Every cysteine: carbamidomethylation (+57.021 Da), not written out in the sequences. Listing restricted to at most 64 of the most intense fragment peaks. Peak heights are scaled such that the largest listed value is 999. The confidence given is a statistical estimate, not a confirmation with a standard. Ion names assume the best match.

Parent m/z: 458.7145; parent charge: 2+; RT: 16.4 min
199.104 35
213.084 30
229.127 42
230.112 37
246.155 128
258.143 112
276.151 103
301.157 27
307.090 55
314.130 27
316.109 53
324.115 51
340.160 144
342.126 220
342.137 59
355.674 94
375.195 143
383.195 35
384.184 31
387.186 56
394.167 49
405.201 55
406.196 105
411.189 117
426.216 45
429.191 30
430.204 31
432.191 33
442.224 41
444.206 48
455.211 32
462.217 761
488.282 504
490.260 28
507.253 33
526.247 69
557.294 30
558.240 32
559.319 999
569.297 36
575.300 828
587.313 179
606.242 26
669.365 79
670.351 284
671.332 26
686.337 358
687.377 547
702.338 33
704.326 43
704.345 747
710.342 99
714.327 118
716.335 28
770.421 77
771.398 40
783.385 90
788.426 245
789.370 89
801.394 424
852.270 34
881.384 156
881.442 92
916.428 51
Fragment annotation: 213.084 is b2; 258.143 is y2-H2O; 276.151 is y2; 314.130 is a3; 324.115 is b3-H2O; 342.126 is b3; 387.186 is y3-H2O; 405.201 is y3; 444.206 is y4-H2O; 455.211 is b4; 462.217 is y4; 526.247 is int. PQ(deam)IGE; 557.294 is y5-H2O; 575.300 is y5; 686.337 is y6-H2O; 704.345 is y6; 783.385 is y7-H2O; 801.394 is y7
Best candidate: DPQ(deam)IGEEK
Probability correct: 0.99
Could also be: none found
Modified residues: deamidation on Q3
Formula: C38H61N9O17
Calculated mass: 915.4185 Da
Explained intensity: 44%
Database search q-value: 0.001
Observed mass: 915.414 Da
Order not fixed by the main ion series: E7-K8

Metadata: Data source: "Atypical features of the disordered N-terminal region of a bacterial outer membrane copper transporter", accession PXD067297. The specimen is from Caulobacter vibrioides NA1000. Experimental condition: strain: NA1000; medium: PYE. The proteins were cleaved with trypsin. Spectrometer: timsTOF Pro.